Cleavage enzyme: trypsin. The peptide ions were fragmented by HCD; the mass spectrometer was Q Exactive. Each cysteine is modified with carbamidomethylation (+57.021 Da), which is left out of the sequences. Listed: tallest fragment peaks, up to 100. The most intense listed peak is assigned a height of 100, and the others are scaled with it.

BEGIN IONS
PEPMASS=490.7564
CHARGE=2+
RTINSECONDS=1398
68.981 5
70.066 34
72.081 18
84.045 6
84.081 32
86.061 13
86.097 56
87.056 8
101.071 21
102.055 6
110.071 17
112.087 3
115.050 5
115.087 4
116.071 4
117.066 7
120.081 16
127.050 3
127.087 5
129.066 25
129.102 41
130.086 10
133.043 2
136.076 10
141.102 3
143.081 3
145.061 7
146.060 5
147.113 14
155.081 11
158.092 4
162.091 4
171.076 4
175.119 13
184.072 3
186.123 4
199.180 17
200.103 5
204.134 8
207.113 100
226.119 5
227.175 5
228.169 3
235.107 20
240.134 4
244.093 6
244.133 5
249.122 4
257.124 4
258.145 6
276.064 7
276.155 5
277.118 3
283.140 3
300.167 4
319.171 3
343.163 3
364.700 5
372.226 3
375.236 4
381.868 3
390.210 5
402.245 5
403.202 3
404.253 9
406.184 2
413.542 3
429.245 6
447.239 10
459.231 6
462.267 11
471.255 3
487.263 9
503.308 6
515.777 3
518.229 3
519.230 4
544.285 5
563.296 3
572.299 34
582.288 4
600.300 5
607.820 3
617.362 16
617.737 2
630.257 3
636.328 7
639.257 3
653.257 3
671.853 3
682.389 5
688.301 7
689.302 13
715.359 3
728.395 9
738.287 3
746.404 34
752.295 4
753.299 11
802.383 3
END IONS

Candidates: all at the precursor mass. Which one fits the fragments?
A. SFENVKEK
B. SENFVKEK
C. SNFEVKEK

Answer: A

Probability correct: 99%
Peak assignments:
| m/z | ion |
|---|---|
| 72.081 | immonium V |
| 84.045 | immonium E-H2O |
| 84.081 | immonium K-NH3 |
| 87.056 | immonium N |
| 102.055 | immonium E |
| 120.081 | immonium F |
| 129.102 | y1-H2O |
| 130.086 | y1-NH3 |
| 147.113 | y1 |
| 207.113 | a2 |
| 235.107 | b2 |
| 258.145 | y2-H2O |
| 276.155 | y2 |
| 343.163 | int ENV |
| 364.700 | y6-H2O 2+ |
| 404.253 | y3 |
| 447.239 | y7 2+ |
| 471.255 | int ENVK |
| 617.362 | y5 |
| 728.395 | y6-H2O |
| 746.404 | y6 |